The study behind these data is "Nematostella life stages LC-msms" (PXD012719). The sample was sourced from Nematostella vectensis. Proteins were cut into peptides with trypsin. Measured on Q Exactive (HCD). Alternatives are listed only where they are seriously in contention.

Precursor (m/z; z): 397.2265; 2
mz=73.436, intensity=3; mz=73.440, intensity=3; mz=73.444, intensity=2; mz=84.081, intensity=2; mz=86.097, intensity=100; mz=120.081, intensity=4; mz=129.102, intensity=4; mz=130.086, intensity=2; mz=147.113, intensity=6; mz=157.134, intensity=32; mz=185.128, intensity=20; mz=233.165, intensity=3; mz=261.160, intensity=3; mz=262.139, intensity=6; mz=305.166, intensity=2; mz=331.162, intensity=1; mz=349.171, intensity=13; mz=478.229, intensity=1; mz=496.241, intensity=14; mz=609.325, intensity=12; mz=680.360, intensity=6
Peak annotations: 147.113 [y1 +K] | 262.139 [y2 +D] | 349.171 [y3 +S] | 496.241 [y4 +F] | 609.325 [y5 +I] | 305.166 [y5++] | 680.360 [y6 +A] | 185.128 [b2 +LA] | 129.102 [y1-H2O] | 130.086 [y1-NH3] | 331.162 [y3-H2O] | 478.229 [y4-H2O] | 157.134 [a2] | 233.165 [int IF-CO] | 261.160 [int IF] | 84.081 [imm. K-NH3] | 86.097 [imm. L/I] | 120.081 [imm. F]
Peptide candidates: {"LAIFSDK": "99%"}
Modifications: none | Mass error: +0.4 ppm | Intensity explained: 97% | Cleavages seen: 6 of 6 | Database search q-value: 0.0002 | From protein: Vitellogenin (NEMVEDRAFT_v1g205229, A7S177) | Protein positions: 717-723 | Taxon: Nematostella vectensis | Residues the ladder does not order: none